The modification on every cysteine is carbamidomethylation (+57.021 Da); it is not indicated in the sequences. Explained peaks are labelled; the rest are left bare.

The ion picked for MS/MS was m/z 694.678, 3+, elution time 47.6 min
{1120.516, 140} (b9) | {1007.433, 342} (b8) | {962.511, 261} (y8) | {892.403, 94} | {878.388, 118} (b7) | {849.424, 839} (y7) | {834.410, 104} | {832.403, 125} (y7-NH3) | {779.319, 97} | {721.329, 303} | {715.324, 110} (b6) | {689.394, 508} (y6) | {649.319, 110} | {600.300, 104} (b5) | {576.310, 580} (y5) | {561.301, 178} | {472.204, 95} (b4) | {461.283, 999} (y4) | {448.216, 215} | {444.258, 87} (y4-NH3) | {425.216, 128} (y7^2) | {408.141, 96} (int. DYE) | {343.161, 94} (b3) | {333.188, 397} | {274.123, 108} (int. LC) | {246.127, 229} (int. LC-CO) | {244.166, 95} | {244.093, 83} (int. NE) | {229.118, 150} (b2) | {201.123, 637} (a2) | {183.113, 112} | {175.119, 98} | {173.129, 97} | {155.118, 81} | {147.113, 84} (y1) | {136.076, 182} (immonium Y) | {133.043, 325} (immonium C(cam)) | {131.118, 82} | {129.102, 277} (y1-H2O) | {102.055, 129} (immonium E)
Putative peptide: N[Deamidated]LNEKDYELLCLDGTRK 99%
Modifications: deamidation on N1; Share of listed intensity explained: 77%; Source protein: Serotransferrin (TF, P02787); Taxon: Homo sapiens; Measured neutral mass: 2081.012 Da

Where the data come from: Sample organism: Homo sapiens. Sample details: material: PBMC supernatant (secretome). Protease: trypsin. Fragmented by HCD.